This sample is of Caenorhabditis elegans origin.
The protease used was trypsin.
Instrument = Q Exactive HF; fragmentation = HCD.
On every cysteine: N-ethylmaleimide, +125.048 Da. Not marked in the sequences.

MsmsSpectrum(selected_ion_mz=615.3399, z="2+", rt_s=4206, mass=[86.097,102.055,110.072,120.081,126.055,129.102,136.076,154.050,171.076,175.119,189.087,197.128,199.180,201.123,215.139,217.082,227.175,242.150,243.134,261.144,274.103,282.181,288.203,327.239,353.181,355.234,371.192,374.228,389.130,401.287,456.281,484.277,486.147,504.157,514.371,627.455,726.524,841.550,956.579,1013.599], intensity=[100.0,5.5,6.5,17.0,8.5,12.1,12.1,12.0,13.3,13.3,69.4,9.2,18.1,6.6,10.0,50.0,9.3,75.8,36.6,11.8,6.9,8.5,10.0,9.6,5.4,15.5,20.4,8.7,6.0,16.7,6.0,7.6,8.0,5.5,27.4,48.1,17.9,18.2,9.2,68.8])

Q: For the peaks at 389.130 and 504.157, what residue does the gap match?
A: The match is aspartate (D): gap 115.027, residue mass 115.027.

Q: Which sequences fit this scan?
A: SEGDDVIIILR
Est. probability: 99%
Competing matches: none close

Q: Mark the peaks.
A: {"86.097": "imm(L/I)", "189.087": "a2+", "1013.599": "y9+", "217.082": "b2+", "627.455": "y5+", "514.371": "y4+", "841.550": "y7+", "199.180": "int II-CO", "726.524": "y6+", "401.287": "y3+", "175.119": "y1+", "288.203": "y2+", "227.175": "int II", "956.579": "y8+", "486.147": "b5-H2O+", "274.103": "b3+", "389.130": "b4+", "102.055": "imm(E)", "504.157": "b5+"}

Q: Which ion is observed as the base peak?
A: Assignment for m/z 86.097: imm(L/I), i.e. the immonium ion of leucine or isoleucine.